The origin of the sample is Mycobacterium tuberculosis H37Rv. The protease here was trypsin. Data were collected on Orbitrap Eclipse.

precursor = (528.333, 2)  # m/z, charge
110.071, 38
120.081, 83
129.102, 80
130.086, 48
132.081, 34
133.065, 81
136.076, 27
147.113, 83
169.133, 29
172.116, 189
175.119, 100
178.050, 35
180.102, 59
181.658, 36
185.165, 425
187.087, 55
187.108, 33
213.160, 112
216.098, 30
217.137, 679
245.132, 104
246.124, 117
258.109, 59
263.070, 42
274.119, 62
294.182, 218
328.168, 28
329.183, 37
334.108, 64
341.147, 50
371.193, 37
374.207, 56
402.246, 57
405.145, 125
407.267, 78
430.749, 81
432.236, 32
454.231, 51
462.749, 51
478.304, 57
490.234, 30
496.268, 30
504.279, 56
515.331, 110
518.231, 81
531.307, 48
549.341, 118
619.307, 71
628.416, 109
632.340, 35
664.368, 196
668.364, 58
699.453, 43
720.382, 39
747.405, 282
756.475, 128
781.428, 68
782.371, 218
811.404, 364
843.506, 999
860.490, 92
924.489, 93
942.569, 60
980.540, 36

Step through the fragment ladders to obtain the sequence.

For precursor m/z 528.333 and charge 2+: neutral mass 1054.651 Da.

y series, reading in from the C-terminus, initial value water plus a proton (19.018):
y1 175.119: +156.101 = R
y3 402.246: +227.127 = a gap (could be A + R, or L/I + N, or Q + V, in either order)
y4 515.331: +113.085 = L/I
y5 628.416: +113.085 = L/I
y6 699.453: +71.037 = A
y7 756.475: +57.022 = G
y8 843.506: +87.031 = S
y9 942.569: +99.063 = V
The whole peptide (MH+) lies 113.09 above the last y ion, matching L/I

These singly charged ions give only part of the sequence: LVSGALL{227.127}R. Each L may be isoleucine.

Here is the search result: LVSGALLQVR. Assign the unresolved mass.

The gap of 227.127 is QV, calculated 227.127.
The peptide's calculated mass is 1054.650 Da.

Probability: 99%
Matched peaks: 843.506 is y8, 185.165 is a2, 756.475 is y7, 213.160 is b2, 515.331 is y4, 628.416 is y5, 175.119 is y1, 942.569 is y9, 402.246 is y3, 699.453 is y6, 329.183 is int(SGAL), 216.098 is int(SGA)
Likely co-fragmented peptide: MLM(ox)DAAIFK, charge 2, m/z 528.27; its peaks: 147.113 is y1, 245.132 is b2, 294.182 is y2, 407.267 is y3, 478.304 is y4, 549.341 is y5, 664.368 is y6, 811.404 is y7, 924.489 is y8